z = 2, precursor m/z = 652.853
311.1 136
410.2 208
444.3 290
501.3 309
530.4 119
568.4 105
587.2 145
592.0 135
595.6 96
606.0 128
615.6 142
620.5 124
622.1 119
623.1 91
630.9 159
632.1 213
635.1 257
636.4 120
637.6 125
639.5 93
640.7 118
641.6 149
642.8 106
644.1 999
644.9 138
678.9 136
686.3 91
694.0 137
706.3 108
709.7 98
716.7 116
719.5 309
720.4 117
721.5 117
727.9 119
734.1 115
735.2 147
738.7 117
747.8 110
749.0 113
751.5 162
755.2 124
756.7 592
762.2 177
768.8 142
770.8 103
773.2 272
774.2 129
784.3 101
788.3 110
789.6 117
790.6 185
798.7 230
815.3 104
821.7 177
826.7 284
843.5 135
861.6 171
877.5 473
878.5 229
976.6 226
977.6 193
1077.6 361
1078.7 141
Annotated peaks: b3-H2O = 311.1; b4-H2O = 410.2; y4 = 444.3; y5 = 501.3; b6-H2O = 568.4; parent-H2O²⁺ = 644.1; y7 = 719.5; y7 iso1 = 720.4; y8 = 790.6; b9-H2O = 843.5; b9 = 861.6; y9 = 877.5; y9 iso1 = 878.5; y10 = 976.6; y11 = 1077.6; y11 iso1 = 1078.7
Likeliest peptide: NLTVSASMGPSIK
Probability correct: 99%
Could also be: none in contention
Calculated mass: 1303.6806 Da | Organism: Mesomycoplasma hyopneumoniae | Measured neutral mass: 1303.691 Da

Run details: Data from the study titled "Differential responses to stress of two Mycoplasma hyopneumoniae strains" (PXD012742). Species listed for the study: Mesomycoplasma hyopneumoniae J and Mesomycoplasma hyopneumoniae 7448. Sample conditions: strain: 7448; treatment: control (no stress). The proteins underwent trypsin digestion. Tandem mass spectra were obtained on LTQ Orbitrap Elite by means of CID fragmentation. Fragment tolerance: 0.5 m/z.